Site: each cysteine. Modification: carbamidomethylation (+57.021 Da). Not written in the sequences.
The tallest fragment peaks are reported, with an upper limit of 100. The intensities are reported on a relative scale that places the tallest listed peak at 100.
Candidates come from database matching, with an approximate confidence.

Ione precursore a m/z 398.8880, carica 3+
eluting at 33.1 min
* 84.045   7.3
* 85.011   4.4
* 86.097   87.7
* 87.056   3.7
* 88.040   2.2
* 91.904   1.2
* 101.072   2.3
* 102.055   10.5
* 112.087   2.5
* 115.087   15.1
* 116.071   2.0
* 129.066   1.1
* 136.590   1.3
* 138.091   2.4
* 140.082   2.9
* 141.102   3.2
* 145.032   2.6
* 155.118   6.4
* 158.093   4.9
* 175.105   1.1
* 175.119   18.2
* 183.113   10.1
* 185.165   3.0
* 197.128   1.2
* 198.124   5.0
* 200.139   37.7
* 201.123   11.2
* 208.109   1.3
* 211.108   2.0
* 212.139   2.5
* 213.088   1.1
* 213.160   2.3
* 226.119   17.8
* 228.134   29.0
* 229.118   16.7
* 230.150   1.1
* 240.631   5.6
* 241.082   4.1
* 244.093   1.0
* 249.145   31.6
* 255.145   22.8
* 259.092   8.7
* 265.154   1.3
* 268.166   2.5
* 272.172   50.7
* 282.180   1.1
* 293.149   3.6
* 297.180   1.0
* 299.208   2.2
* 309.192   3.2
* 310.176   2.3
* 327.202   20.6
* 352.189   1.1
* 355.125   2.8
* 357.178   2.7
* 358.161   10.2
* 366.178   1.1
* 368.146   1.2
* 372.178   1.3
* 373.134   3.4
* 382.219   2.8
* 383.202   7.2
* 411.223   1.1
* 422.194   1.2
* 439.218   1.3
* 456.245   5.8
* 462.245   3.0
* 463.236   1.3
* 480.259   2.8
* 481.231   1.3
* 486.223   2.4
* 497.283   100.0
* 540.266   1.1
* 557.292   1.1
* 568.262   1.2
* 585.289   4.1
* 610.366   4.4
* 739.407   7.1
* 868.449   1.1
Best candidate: NLVEELPQPR
P(correct): 99%
Mods: none | Molecular formula: C52H87N15O17 | Backbone bonds with an ion: 7 of 9 | Species: Homo sapiens | Measured neutral mass: 1193.642 Da | Order taken from the database: N1-L2, P7-Q8
Matched peaks: 84.05: Imm-E-H2O | 86.10: Imm-L/I | 87.06: a1 | 101.07: Imm-Q | 102.06: Imm-E | 112.09: Imm-R-NH3 | 136.59: y2++ | 158.09: y1-NH3 | 175.12: y1 | 185.17: internal LV-CO | 198.12: internal PQ-CO | 200.14: a2 | 201.12: internal VE-CO | 211.11: b2-NH3 | 213.16: internal LV | 226.12: internal PQ | 228.13: b2 | 229.12: internal VE | 240.63: y4-NH3++ | 241.08: internal EE-H2O | 249.15: y4++ | 255.15: y2-NH3 | 259.09: internal EE | 272.17: y2 | 299.21: a3 | 309.19: b3-H2O | 310.18: b3-NH3 | 327.20: b3 | 358.16: internal VEE | 372.18: internal EEL | 382.22: y3-H2O | 383.20: y3-NH3 | 439.22: b4-NH3 | 456.25: b4 | 480.26: y4-NH3 | 497.28: y4 | 557.29: a5 | 568.26: b5-NH3 | 585.29: b5 | 610.37: y5 | 739.41: y6 | 868.45: y7

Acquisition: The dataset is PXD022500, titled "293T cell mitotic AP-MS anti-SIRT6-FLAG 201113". This sample is of Homo sapiens origin. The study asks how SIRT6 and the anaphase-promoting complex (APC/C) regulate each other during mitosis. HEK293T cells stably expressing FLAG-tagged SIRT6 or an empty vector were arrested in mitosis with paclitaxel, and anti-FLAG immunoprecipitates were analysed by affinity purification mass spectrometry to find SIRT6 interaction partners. Sample details: strain: HEK293T; material: cells; treatment: paclitaxel (mitotic arrest); time: mitosis; medium: DMEM with 10% fetal bovine serum; extract: anti-FLAG immunoprecipitation, in-gel digest. The sample was digested using trypsin. Tandem mass spectra were obtained on Q Exactive HF by means of HCD fragmentation.